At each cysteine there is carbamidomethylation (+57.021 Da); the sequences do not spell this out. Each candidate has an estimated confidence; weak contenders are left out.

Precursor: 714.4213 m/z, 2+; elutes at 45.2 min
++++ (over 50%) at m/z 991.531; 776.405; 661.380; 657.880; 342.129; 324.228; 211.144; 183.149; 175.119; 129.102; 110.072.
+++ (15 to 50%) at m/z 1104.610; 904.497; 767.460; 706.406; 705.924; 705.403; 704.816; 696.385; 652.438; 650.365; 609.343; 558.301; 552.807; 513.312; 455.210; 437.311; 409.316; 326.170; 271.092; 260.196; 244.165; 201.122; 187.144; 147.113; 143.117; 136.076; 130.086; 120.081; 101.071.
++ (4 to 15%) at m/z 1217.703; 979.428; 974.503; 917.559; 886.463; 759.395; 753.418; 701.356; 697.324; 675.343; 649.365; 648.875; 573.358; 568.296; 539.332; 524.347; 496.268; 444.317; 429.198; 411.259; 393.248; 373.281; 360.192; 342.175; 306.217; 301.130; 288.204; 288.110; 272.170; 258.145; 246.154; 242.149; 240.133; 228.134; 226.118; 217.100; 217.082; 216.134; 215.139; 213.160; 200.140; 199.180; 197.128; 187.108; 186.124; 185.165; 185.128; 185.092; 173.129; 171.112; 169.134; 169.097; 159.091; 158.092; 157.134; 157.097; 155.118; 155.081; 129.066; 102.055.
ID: LPLLSKDNRFPK, 99%
Mods: none
Calculated monoisotopic mass: 1426.8296 Da
Error: -1.1 ppm
Share of listed intensity explained: 48%
Bond coverage: 9 of 11
Species: Mus musculus
Order not shown by the fragments: N8-F10
Annotated peaks: 147.11 y1, 244.17 y2, 661.38 y5, 776.41 y6, 904.50 y7, 991.53 y8, 496.27 y8^2, 1104.61 y9, 552.81 y9^2, 1217.70 y10, 657.88 y11^2, 211.14 b2, 324.23 b3, 437.31 b4, 524.35 b5, 652.44 b6, 767.46 b7, 129.10 y1-H2O, 130.09 y1-NH3, 974.50 y8-NH3, 648.88 y11-H2O^2, 649.37 y11-NH3^2, 306.22 b3-H2O, 183.15 a2, 409.32 a4, 173.13 int LS-CO, 201.12 int LS, 216.13 int SK, 411.26 int PLLS, 120.08 imm F

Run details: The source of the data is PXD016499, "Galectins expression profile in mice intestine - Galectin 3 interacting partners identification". Taxonomy: Mus musculus. Proteins were subjected to digestion with trypsin. MS2 fragmentation method: HCD.